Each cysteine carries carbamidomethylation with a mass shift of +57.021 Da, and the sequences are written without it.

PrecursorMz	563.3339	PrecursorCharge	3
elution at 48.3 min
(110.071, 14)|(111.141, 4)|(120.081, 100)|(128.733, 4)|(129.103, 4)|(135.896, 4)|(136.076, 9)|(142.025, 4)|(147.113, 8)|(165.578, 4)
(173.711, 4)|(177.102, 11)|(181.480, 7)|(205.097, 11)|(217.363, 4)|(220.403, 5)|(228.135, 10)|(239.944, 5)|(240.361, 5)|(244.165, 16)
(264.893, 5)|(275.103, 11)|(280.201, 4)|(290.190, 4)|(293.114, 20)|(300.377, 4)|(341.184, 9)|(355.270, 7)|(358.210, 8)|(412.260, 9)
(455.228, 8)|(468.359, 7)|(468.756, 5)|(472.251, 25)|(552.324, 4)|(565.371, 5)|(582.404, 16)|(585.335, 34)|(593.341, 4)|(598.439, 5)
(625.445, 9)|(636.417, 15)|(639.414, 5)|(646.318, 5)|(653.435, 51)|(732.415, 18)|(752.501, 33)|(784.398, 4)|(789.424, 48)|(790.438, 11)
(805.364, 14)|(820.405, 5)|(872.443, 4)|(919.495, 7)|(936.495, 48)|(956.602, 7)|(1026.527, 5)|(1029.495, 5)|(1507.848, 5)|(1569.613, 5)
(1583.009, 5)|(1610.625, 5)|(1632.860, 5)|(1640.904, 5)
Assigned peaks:
mz,ion
147.11,y(1) +K
244.17,y(2) +P
358.21,y(3) +N
472.25,y(4) +N
585.34,y(5) +I
732.42,y(6) +F
789.42,y(7) +G
936.50,y(8) +F
468.76,y(8)++
355.27,b(3) +KII
468.36,b(4) +L
582.40,b(5) +N
653.44,b(6) +A
752.50,b(7) +V
956.60,b(9) +FG
552.32,b(10)++ +F
129.10,y(1)-H2O
341.18,y(3)-NH3
455.23,y(4)-NH3
565.37,b(5)-NH3
636.42,b(6)-NH3
177.10,internal FG-CO
205.10,internal FG
228.14,internal LN
120.08,F immonium
Best hit: KIILNAVFGFINNPK (confidence 99%)
Matched intensity: 68%
Backbone bonds with an ion: 12 of 14
Source protein: Torsin-1A (TOR1A, O14656)
Position in protein: 77-91
Species: Homo sapiens
Neutral mass: 1686.980 Da
Stretches of unproven order: K1-I3

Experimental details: Species: Homo sapiens. The peptides result from digestion with trypsin. Ions fragmented via HCD.